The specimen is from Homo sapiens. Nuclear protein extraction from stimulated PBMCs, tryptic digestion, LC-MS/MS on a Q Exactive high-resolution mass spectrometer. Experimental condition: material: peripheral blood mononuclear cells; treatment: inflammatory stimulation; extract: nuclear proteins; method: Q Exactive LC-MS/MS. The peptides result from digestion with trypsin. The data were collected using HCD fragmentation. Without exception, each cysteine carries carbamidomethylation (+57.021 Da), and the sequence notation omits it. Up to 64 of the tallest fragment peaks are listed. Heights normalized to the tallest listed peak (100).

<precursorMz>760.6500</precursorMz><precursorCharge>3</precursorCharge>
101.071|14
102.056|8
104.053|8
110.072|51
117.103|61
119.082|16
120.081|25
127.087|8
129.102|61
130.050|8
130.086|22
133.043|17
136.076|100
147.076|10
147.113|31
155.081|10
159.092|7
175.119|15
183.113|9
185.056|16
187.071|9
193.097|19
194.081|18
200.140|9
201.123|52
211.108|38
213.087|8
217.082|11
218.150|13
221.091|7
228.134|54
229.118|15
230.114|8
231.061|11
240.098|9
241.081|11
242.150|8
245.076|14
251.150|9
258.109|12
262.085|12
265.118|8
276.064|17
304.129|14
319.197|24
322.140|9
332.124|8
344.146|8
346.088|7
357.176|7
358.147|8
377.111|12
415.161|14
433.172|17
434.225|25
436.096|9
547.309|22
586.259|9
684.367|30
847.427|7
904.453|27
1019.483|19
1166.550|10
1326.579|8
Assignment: VQEGYTCDCFDGYHLDTAK with an M+1 precursor
Confidence: 90%
Modifications: only the fixed ones | Chemical formula: C97H139N25O35S2 | Theoretical neutral mass: 2277.9307 Da | Explained intensity: 73% | Bond coverage: 13 of 18 | From protein: Latent-transforming growth factor beta-binding protein 1 (LTBP1, Q14766) | Neutral mass: 2278.928 Da (M+1 peak)
Fragment matches:
101.071|14 (immonium Q)
102.056|8 (immonium E)
104.053|8 (unassigned)
110.072|51 (immonium H)
117.103|61 (unassigned)
119.082|16 (unassigned)
120.081|25 (immonium F)
127.087|8 (unassigned)
129.102|61 (y(1)-H2O)
130.050|8 (unassigned)
130.086|22 (y(1)-NH3)
133.043|17 (immonium C(cam))
136.076|100 (immonium Y)
147.076|10 (unassigned)
147.113|31 (y(1))
155.081|10 (unassigned)
159.092|7 (unassigned)
175.119|15 (unassigned)
183.113|9 (unassigned)
185.056|16 (unassigned)
187.071|9 (internal EG)
193.097|19 (internal GY-CO)
194.081|18 (unassigned)
200.140|9 (a(2))
201.123|52 (y(2)-NH3)
211.108|38 (b(2)-NH3)
213.087|8 (unassigned)
217.082|11 (internal DT)
218.150|13 (y(2))
221.091|7 (internal GY)
228.134|54 (b(2))
229.118|15 (internal LD)
230.114|8 (internal QE-CO)
231.061|11 (unassigned)
240.098|9 (internal QE-H2O)
241.081|11 (unassigned)
242.150|8 (unassigned)
245.076|14 (unassigned)
251.150|9 (internal HL)
258.109|12 (internal QE)
262.085|12 (internal TC)
265.118|8 (internal YT)
276.064|17 (internal CD)
304.129|14 (internal GYT-H2O)
319.197|24 (y(3))
322.140|9 (internal GYT)
332.124|8 (unassigned)
344.146|8 (unassigned)
346.088|7 (unassigned)
357.176|7 (b(3))
358.147|8 (unassigned)
377.111|12 (internal TCD)
415.161|14 (unassigned)
433.172|17 (unassigned)
434.225|25 (y(4))
436.096|9 (internal CDC)
547.309|22 (y(5))
586.259|9 (unassigned)
684.367|30 (y(6))
847.427|7 (y(7))
904.453|27 (y(8))
1019.483|19 (y(9))
1166.550|10 (y(10))
1326.579|8 (y(11))